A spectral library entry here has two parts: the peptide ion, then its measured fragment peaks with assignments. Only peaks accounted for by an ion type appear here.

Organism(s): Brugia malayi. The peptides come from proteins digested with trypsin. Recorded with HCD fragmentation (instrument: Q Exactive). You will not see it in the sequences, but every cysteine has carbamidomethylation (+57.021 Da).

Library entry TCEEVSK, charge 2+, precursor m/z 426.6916
102.05	19	Imm-E
129.10	100	y1-H2O
130.09	36	y1-NH3
133.04	13	Imm-C(cam)
147.11	43	y1
216.13	17	y2-H2O
234.09	10	a2
234.14	58	y2
262.08	38	b2
333.21	17	y3
376.17	10	y6^2+
419.12	24	internal-CEE
462.25	12	y4
573.29	11	y5-H2O
591.30	55	y5
751.33	28	y6
How sure: almost certain, 99%

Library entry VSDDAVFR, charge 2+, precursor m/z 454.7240
112.09	9	Imm-R-NH3
120.08	100	Imm-F
158.09	28	y1-NH3
159.11	33	a2
175.12	70	y1
187.11	16	b2
302.10	10	internal-DDA
305.16	30	y2-NH3
318.09	21	internal-SDD
322.19	26	y2
404.23	9	y3-NH3
421.25	12	y3
492.29	42	y4
607.32	31	y5
722.34	43	y6
809.37	65	y7
How sure: highly likely, 90%